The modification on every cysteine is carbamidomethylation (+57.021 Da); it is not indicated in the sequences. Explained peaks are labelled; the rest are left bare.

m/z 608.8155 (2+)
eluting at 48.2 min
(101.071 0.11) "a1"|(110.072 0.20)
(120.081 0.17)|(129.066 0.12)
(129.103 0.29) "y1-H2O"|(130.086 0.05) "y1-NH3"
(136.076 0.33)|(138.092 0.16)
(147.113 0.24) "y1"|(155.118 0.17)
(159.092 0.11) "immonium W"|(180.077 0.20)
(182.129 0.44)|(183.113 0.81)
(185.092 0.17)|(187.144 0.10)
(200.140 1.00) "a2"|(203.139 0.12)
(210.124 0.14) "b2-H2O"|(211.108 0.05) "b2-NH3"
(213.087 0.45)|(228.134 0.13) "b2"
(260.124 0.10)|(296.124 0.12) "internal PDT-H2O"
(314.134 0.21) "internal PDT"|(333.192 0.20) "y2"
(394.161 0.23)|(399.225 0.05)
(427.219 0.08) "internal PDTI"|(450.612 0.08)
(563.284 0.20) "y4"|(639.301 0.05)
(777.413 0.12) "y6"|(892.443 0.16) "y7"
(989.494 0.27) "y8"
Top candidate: QVPDTITEWK - 0.99
Mods: none; Monoisotopic mass: 1215.6136 Da; Mass error: +2.4 ppm; Explained intensity: 47%; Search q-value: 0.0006; Taxon: Equus caballus; Neutral mass: 1215.616 Da

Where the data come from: The biological source of the sample is Equus caballus. Sample details: material: synovial fluid; extract: ProteoMiner depleted. Protein cleavage by trypsin. Spectra from Q Exactive.